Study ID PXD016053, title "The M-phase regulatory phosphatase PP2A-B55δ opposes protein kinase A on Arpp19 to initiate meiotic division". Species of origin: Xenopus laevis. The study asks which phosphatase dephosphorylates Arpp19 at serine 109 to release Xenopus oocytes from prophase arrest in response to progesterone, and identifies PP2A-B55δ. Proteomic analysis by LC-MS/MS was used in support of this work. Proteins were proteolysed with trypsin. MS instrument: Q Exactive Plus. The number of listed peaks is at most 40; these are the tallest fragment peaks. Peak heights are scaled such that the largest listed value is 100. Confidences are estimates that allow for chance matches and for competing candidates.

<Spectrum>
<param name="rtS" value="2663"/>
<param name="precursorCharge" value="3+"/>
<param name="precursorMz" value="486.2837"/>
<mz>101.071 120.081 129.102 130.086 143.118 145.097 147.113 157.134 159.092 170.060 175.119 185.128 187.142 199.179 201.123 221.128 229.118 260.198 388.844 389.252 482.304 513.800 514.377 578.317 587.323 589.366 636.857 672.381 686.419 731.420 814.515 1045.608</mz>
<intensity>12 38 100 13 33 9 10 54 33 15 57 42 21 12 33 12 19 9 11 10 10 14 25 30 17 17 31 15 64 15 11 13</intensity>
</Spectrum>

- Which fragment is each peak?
  y1 +R: 175.119
y4 +LLL: 514.377
y6 +GD: 686.419
y7 +K: 814.515
y10++ +EET: 587.323
y11++ +V: 636.857
y12++ +A: 672.381
b2 +LA: 185.128
y9-H2O++: 513.800
y10-H2O++: 578.317
a2: 157.134
int(VE-CO): 201.123
int(VE): 229.118

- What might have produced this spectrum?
  1. LAVEETKGDLLLR - 0.99

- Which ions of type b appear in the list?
  b2.